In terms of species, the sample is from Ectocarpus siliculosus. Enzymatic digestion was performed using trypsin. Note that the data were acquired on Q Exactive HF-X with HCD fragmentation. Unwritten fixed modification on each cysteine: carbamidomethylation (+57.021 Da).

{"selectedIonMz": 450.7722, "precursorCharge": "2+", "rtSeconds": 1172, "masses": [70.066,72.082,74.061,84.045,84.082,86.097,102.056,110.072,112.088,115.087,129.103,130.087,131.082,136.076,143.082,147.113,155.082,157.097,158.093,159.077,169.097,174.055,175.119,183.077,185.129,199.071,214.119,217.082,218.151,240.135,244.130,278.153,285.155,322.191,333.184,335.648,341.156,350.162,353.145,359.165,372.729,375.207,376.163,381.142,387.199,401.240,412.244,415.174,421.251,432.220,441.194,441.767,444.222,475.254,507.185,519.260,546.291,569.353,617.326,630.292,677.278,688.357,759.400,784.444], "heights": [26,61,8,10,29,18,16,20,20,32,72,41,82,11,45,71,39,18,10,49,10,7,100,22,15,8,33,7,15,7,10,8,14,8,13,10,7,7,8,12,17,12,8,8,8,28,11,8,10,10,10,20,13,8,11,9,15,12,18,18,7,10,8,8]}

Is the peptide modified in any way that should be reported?
No reportable modification.

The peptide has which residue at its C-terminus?
It is arginine (R).

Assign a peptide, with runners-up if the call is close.
VGSAGVVRR - 98%

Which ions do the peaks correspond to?
72.082 (immonium V), 112.088 (immonium R-NH3), 129.103 (a2), 157.097 (b2), 158.093 (y1-NH3), 175.119 (y1), 244.130 (b3), 372.729 (y7++), 401.240 (y8++), 441.767 (precursor-H2O++), 569.353 (y5-NH3), 784.444 (y8-NH3)